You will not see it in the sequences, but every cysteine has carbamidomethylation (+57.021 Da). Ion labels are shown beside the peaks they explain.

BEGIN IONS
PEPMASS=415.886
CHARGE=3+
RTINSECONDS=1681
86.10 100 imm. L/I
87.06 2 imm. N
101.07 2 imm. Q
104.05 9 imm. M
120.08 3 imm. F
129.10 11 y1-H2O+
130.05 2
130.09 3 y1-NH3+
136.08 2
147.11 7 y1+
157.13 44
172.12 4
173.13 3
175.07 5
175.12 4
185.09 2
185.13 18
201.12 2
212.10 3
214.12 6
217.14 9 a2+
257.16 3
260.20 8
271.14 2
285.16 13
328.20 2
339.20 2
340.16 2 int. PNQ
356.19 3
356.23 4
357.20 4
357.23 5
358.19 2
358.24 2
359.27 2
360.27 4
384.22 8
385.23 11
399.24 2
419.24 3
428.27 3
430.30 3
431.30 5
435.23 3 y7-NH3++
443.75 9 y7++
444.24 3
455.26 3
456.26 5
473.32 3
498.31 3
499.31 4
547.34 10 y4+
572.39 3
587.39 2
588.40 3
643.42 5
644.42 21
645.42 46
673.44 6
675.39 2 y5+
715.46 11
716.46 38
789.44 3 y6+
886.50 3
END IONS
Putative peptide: MLDPNQPFRK
Reliability: 0.99
Other possibilities: none
Monoisotopic mass: 1244.6336 Da; Measured neutral mass: 1244.636 Da; Order not shown by the fragments: M1-D3, P7-R9

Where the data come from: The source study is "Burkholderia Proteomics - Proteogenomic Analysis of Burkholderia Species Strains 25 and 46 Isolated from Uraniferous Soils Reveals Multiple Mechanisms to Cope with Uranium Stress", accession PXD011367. Organism: Burkholderia sp. H5.7(2011). The proteins had been digested by trypsin. Run on Q Exactive.